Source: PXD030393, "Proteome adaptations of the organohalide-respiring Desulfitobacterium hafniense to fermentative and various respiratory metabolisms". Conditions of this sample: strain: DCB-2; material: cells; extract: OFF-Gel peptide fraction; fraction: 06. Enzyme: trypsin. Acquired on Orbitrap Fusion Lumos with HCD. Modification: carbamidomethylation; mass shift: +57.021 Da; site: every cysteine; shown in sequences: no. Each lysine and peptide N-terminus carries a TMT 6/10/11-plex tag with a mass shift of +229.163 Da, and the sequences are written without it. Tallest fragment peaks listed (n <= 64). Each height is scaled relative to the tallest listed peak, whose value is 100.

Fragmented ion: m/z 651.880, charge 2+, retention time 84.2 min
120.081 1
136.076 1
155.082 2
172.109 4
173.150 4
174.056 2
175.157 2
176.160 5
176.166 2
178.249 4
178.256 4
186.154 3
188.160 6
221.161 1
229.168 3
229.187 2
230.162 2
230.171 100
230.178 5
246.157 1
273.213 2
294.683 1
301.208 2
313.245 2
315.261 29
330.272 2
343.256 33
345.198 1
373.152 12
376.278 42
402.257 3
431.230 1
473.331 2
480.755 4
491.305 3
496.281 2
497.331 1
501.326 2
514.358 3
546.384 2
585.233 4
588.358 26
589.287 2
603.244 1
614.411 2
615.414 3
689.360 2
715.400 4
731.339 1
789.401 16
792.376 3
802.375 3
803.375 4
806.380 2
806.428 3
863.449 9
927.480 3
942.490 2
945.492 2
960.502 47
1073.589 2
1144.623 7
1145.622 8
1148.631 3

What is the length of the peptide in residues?
7 residues.

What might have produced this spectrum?
- LPGW(diox)PDK: probable, 90%

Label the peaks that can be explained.
- PG internal, 155.08
- cleaved tag, 230.17
- a1, 315.26
- b1, 343.26
- PGW(diox) internal, 373.15
- y1, 376.28
- y6++, 480.76
- y2, 491.31
- b3, 497.33
- PGW(diox)PD internal, 585.23
- y3, 588.36
- b4, 715.40
- y4-NH3, 789.40
- y4, 806.43
- y5, 863.45
- b6, 927.48
- y6-H2O, 942.49
- y6, 960.50